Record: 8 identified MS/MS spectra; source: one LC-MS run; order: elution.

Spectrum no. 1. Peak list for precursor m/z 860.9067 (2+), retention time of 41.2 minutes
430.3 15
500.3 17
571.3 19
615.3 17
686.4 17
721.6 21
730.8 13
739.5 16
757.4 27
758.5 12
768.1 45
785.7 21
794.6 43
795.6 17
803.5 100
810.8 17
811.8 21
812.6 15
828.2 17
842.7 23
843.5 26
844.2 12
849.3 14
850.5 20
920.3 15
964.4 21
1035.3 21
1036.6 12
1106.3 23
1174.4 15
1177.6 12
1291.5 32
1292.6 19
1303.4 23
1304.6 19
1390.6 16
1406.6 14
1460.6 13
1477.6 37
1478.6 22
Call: SVKDNAAANSSEESSKP
Match probability: 99%
Alternatives: none close
Calculated mass: 1719.7911 Da | Intensity explained: 63% | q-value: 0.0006 | Neutral mass: 1719.799 Da
Peak identities:
- b4, 430.3
- b6, 615.3
- b7, 686.4
- b15++ or b8-H2O, 739.5
- b8, 757.4
- b8 13C, 758.5
- y15++, 768.1
- b16++, 803.5
- y8, 850.5
- y9, 964.4
- y10, 1035.3
- y11, 1106.3
- b12, 1174.4
- y12, 1177.6
- y13, 1291.5
- y13 13C, 1292.6
- b13, 1303.4
- b13 13C, 1304.6
- b14, 1390.6
- y14, 1406.6
- b15-NH3, 1460.6
- b15, 1477.6
- b15 13C, 1478.6

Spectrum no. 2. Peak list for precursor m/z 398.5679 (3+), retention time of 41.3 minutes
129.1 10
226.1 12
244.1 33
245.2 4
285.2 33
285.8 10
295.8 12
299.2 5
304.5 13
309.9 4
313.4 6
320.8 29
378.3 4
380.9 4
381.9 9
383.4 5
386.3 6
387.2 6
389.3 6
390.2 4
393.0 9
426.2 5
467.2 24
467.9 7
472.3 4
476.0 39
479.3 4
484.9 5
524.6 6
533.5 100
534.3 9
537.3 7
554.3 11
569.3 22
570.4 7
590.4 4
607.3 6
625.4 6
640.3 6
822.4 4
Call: KPAEKAPVEPK
Match probability: 99%
Alternatives: none close
Calculated mass: 1192.6816 Da | Intensity explained: 76% | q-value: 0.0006 | Neutral mass: 1192.682 Da
Peak identities:
- y1-H2O, 129.1
- b2, 226.1
- y2, 244.1
- y5++, 285.2
- b6-H2O++ or b6-NH3++, 304.5
- b6++, 313.4
- y6++, 320.8
- b4, 426.2
- b9-H2O++ or b9-NH3++, 467.2
- y4, 472.3
- b9++, 476.0
- y9++, 484.9
- y10++, 533.5
- b5-NH3, 537.3
- b5, 554.3
- y5, 569.3
- y5 13C, 570.4
- b6-H2O, 607.3
- b6, 625.4
- y6, 640.3

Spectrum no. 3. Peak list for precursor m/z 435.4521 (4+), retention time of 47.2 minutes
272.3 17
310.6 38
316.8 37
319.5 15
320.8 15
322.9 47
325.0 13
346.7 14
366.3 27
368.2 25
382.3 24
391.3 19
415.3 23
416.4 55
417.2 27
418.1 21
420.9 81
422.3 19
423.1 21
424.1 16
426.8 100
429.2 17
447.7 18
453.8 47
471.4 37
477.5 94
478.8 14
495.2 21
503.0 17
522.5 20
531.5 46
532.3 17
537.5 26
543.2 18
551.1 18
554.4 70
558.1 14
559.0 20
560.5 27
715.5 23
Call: HRNPDDGSIDHNAYK
Match probability: 95%
Alternatives: none close
Calculated mass: 1737.7819 Da | Intensity explained: 28% | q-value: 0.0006 | Neutral mass: 1737.779 Da
Peak identities:
- y8+++ or y5++, 316.8
- b12+++, 453.8
- b13+++, 477.5
- y4, 495.2
- y9++, 503.0
- b10++, 554.4
- y10++, 560.5
- b13++, 715.5

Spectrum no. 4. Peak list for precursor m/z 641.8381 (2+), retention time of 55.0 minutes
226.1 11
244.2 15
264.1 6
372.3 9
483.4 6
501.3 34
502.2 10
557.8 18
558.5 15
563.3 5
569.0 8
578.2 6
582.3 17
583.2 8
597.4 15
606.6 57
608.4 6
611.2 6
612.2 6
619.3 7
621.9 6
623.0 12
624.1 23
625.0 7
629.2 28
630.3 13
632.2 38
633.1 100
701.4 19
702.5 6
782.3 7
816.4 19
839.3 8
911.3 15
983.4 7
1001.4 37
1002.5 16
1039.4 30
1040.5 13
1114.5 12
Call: APLGQDAEEKPK
Match probability: 99%
Alternatives: none close
Calculated mass: 1281.6565 Da | Intensity explained: 74% | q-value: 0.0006 | Neutral mass: 1281.662 Da
Peak identities:
- y2-H2O, 226.1
- y2, 244.2
- b3-H2O, 264.1
- y3, 372.3
- y4, 501.3
- y4 13C, 502.2
- y10++, 557.8
- b11++, 569.0
- b6, 582.3
- b6 13C, 583.2
- y11-H2O++, 597.4
- y11++, 606.6
- y5, 630.3
- p-H2O++, 633.1
- y6, 701.4
- y6 13C, 702.5
- b8, 782.3
- y7, 816.4
- b9, 911.3
- y9-H2O, 983.4
- y9, 1001.4
- y9 13C, 1002.5
- b10, 1039.4
- b10 13C, 1040.5
- y10, 1114.5

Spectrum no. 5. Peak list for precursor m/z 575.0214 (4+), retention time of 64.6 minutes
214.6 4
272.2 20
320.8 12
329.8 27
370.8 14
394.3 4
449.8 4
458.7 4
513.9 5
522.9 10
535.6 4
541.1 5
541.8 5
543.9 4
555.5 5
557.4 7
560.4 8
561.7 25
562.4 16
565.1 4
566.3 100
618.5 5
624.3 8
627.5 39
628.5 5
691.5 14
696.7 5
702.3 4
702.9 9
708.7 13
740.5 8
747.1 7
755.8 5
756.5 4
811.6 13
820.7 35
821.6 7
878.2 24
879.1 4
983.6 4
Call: RRDDDEEKPSYGYERPER
Match probability: 99%
Alternatives: none close
Calculated mass: 2296.0469 Da | Intensity explained: 49% | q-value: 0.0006 | Neutral mass: 2296.056 Da
Peak identities:
- b3++, 214.6
- b4++, 272.2
- b5-H2O++, 320.8
- b5++, 329.8
- b6++, 394.3
- b8++, 522.9
- y4, 557.4
- b9-H2O++, 562.4
- y15+++, 624.3
- y10++, 627.5
- y11++, 691.5
- b11++, 696.7
- y12++, 755.8
- y13-H2O++, 811.6
- y13++, 820.7
- y14++, 878.2

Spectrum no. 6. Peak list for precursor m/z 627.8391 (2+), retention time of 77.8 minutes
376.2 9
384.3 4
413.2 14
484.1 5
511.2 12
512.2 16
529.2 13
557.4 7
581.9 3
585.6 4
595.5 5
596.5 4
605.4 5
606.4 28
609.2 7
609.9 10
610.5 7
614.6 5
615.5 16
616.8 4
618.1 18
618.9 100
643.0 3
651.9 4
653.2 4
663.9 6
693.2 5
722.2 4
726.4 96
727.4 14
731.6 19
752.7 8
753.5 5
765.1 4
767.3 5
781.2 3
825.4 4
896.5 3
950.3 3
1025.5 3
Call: QTEAVPPVQSAK
Match probability: 90%
Alternatives: none close
Calculated mass: 1253.6616 Da | Intensity explained: 57% | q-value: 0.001 | Neutral mass: 1253.664 Da
Peak identities:
- b4-NH3, 413.2
- b5-H2O, 511.2
- b5-NH3, 512.2
- b5, 529.2
- b6-NH3, 609.2
- p-H2O++, 618.9
- y7, 726.4
- y7 13C, 727.4
- y8, 825.4
- y9, 896.5
- y10, 1025.5

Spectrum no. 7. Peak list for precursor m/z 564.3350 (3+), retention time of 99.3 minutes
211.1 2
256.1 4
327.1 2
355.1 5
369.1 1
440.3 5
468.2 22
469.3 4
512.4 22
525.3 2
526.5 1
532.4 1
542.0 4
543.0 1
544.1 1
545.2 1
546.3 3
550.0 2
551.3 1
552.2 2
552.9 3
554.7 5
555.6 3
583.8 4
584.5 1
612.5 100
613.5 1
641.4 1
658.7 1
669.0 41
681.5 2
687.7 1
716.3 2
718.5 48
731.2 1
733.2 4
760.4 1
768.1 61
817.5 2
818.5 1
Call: GVVVLGDATLGAIHIQK
Match probability: 99%
Alternatives: none close
Calculated mass: 1689.9778 Da | Intensity explained: 82% | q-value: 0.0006 | Neutral mass: 1689.983 Da
Peak identities:
- b3, 256.1
- b5, 468.2
- b5 13C, 469.3
- y15+++, 512.4
- y12++, 612.5
- y13++, 669.0
- y14++, 718.5
- y15++, 768.1
- y16++, 817.5

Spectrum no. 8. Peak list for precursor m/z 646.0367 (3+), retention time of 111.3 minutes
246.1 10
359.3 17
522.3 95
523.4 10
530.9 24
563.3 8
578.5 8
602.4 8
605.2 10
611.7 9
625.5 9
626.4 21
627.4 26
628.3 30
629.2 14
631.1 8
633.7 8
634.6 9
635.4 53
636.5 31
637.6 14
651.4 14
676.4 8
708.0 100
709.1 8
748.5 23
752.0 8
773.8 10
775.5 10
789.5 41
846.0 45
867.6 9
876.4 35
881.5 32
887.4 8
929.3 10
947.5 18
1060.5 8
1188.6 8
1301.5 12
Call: TPSNLITYGIQLIYIAR
Match probability: 99%
Alternatives: none close
Calculated mass: 1935.0829 Da | Intensity explained: 68% | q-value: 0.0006 | Neutral mass: 1935.088 Da
Peak identities:
- y2, 246.1
- y3, 359.3
- y4, 522.3
- y4 13C, 523.4
- b10++, 530.9
- y10++, 605.2
- b6, 626.4
- y5, 635.4
- b12++, 651.4
- b13++, 708.0
- y6, 748.5
- b14++, 789.5
- b15++, 846.0
- y7, 876.4
- b16++, 881.5
- b9, 947.5
- b10, 1060.5
- b11, 1188.6

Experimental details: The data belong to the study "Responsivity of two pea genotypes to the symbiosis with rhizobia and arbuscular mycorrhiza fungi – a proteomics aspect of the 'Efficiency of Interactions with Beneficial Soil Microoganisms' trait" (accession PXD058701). Sample source (organism): Lathyrus oleraceus. The study compares root proteome responses of a highly symbiotically responsive pea genotype (k-8274) and a low-responsive genotype (k-3358) grown in non-sterile soil. Plants were left uninoculated, given mineral nitrogen, inoculated with rhizobia, or co-inoculated with rhizobia and arbuscular mycorrhizal fungi, and roots were harvested after four weeks. This deposit holds only a subset of runs (control and rhizobia plus AMF). Sample details: strain: k-3358 (low responsive); material: root; treatment: Rhizobium leguminosarum bv. viciae RCAM 1026 + arbuscular mycorrhizal fungi; time: 4 weeks growth; medium: non-sterile soil. The sample was digested using trypsin. Data were collected with CID fragmentation on LTQ Orbitrap. Fragments were measured at unit resolution, so match them within 0.5 m/z.